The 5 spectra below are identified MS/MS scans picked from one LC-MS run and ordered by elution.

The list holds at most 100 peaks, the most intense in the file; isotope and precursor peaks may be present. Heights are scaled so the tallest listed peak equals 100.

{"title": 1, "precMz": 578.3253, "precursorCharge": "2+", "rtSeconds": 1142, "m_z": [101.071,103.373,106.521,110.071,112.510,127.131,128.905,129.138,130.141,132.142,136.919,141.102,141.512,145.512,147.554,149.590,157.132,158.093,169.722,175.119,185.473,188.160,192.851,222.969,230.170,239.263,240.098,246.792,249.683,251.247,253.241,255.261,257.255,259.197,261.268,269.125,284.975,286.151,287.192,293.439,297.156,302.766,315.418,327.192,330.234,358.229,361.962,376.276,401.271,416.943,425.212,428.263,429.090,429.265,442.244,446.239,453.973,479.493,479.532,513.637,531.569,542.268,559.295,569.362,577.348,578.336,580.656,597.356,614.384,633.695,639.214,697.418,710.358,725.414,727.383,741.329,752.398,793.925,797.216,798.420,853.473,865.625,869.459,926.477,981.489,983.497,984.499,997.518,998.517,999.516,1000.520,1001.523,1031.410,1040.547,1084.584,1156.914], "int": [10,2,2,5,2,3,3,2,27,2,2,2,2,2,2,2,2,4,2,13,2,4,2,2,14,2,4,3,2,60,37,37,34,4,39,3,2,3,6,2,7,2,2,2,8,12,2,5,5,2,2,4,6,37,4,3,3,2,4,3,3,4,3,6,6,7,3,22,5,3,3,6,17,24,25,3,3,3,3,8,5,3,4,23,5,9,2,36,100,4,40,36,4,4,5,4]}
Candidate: [TMT6plex]-GAAPAQQQR
Posterior probability: 99%
Ions assigned:
101.071: imm. Q
127.131: reporter
129.138: reporter
130.141: reporter
158.093: y1-17
175.119: y1
230.170: cleaved tag
259.197: a1
286.151: y2-17
287.192: b1
297.156: internal PAQ
330.234: a2
358.229: b2
401.271: a3
425.212: internal PAQQ
429.265: b3
542.268: y4-17
559.295: y4
569.362: a5
597.356: b5
697.418: a6
710.358: y6-17
725.414: b6
727.383: y6
798.420: y7
853.473: b7
869.459: y8

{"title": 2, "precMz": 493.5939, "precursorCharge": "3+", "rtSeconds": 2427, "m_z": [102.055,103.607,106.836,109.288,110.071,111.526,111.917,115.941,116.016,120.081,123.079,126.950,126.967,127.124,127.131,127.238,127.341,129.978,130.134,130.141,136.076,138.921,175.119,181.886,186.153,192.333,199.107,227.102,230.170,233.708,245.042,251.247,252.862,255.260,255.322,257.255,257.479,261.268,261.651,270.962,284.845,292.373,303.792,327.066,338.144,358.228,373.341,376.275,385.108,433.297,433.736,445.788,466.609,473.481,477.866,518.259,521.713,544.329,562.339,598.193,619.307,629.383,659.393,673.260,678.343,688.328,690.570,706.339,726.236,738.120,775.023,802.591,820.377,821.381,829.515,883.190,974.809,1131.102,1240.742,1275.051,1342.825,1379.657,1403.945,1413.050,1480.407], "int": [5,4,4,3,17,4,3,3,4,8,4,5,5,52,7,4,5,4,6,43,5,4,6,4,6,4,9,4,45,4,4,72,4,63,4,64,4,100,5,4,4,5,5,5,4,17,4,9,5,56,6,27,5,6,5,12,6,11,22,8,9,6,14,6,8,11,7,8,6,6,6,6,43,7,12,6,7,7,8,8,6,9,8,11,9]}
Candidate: [TMT6plex]-QC[Carbamidomethyl]TSNPEGK[TMT6plex]
Posterior probability: 99%
Ions assigned:
102.055: imm. E
127.124: reporter
127.131: reporter
130.134: reporter
130.141: reporter
230.170: cleaved tag
358.228: b1
376.275: y1
433.297: y2
518.259: b2
544.329: y3-18
562.339: y3
619.307: b3
659.393: y4
678.343: a4
688.328: b4-18
706.339: b4
820.377: b5
821.381: b5 iso1

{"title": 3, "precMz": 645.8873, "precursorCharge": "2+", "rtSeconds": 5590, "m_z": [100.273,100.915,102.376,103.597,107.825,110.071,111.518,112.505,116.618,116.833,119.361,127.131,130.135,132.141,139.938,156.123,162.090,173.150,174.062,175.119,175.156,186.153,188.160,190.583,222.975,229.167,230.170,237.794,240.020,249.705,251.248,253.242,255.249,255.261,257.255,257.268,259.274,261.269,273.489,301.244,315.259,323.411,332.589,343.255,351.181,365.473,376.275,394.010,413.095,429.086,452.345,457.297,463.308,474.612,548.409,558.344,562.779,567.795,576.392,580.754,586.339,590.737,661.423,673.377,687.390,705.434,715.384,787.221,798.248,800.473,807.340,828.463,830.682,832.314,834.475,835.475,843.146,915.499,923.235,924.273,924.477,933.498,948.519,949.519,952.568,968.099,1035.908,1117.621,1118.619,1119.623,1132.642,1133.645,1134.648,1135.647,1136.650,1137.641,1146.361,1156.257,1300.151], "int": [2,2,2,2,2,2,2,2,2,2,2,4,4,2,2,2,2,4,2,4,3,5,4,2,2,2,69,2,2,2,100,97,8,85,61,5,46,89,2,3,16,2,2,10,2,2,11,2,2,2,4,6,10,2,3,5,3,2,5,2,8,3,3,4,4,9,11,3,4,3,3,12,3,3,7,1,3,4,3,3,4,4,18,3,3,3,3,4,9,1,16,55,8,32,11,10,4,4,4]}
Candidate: [TMT6plex]-INEELSK[TMT6plex]
Posterior probability: 90%
Ions assigned:
127.131: reporter
130.135: reporter
230.170: cleaved tag
315.259: a1
343.255: b1
376.275: y1
457.297: b2
463.308: y2
558.344: a3
576.392: y3
586.339: b3
687.390: a4
705.434: y4
715.384: b4
800.473: a5
828.463: b5
834.475: y5
835.475: y5 iso1
915.499: b6
948.519: y6
949.519: y6 iso1

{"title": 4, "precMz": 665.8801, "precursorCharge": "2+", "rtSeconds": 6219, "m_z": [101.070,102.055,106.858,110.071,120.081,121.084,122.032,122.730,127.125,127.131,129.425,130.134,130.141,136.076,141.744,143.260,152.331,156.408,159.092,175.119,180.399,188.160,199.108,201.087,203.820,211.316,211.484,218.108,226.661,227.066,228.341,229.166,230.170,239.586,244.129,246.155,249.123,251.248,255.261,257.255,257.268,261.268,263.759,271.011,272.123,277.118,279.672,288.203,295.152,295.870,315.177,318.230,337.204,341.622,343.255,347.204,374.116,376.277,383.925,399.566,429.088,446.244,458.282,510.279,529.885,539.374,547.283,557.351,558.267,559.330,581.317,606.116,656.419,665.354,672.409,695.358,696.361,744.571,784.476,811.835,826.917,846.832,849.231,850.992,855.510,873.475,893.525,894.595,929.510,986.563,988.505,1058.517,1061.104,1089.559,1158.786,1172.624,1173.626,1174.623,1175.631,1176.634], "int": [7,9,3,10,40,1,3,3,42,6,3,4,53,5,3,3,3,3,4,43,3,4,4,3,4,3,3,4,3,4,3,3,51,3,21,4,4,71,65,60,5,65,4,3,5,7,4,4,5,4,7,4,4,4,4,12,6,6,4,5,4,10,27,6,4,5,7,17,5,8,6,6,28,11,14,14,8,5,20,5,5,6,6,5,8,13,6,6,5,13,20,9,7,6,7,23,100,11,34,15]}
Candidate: [TMT6plex]-LDVVQAETAR
Posterior probability: 99%
Ions assigned:
101.070: imm. Q
102.055: imm. E
127.125: reporter
127.131: reporter
130.134: reporter
130.141: reporter
175.119: y1
230.170: cleaved tag
246.155: y2
343.255: b1
347.204: y3
458.282: b2
547.283: y5
557.351: b3
656.419: b4
784.476: b5
855.510: b6
873.475: y8
988.505: y9

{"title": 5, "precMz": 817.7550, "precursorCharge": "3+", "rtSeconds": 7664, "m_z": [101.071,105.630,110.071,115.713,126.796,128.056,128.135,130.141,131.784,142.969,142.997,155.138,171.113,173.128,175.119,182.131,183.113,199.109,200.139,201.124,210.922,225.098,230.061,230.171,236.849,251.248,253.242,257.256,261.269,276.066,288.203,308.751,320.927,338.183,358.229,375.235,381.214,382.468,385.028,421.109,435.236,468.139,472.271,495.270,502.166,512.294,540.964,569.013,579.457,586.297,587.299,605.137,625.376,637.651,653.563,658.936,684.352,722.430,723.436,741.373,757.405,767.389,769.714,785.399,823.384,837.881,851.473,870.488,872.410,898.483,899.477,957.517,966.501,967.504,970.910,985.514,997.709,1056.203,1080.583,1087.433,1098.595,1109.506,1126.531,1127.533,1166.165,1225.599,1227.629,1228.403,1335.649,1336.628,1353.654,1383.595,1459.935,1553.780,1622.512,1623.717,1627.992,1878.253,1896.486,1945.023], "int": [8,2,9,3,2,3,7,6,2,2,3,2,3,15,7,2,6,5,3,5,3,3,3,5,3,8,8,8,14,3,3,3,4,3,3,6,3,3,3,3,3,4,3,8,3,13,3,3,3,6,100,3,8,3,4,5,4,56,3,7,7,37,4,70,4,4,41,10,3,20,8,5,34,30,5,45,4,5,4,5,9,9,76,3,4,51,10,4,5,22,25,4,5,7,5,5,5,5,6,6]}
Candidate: [TMT6plex]-QNDPTLSLQVC[Carbamidomethyl]DEPLHSIR
Posterior probability: 99%
Ions assigned:
101.071: imm. Q
110.071: imm. H
128.135: reporter
130.141: reporter
171.113: internal PT-28
173.128: internal LS-28
175.119: y1
183.113: internal LS-18
199.109: internal PT
201.124: internal LS
225.098: internal HS
230.171: cleaved tag
276.066: internal C[Carbamidomethyl]D
288.203: y2
338.183: internal LHS
358.229: b1
375.235: y3
435.236: internal PLHS
472.271: b2
495.270: y4-17
512.294: y4
587.299: b3
625.376: y5
684.352: b4
722.430: y6
723.436: y6 iso1
757.405: a5
767.389: b5-18
785.399: b5
851.473: y7
870.488: a6
898.483: b6
957.517: a7
966.501: y8
967.504: y8 iso1
985.514: b7
1080.583: b8-18
1098.595: b8
1109.506: y9-17
1126.531: y9
1127.533: y9 iso1
1225.599: y10
1335.649: y11-18
1336.628: y11-17
1353.654: y11
1553.780: y13

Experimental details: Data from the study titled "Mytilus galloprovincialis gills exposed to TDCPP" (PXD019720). Species of origin: Mytilus galloprovincialis. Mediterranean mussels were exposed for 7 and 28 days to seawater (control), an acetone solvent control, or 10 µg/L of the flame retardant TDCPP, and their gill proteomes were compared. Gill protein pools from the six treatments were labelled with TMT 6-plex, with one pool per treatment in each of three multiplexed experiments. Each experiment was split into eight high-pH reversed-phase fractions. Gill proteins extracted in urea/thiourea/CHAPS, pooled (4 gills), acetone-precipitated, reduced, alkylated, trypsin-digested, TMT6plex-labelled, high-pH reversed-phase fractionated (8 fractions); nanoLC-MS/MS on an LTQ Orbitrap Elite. Sample details: run type: fraction series; material: gills; mixed conditions: control, solvent control (acetone) and TDCPP 10 µg/L at 7 and 28 days; extract: high pH reversed-phase peptide fraction; fraction: fraction 3. Digestion enzyme: trypsin. The spectra were recorded on LTQ Orbitrap Elite.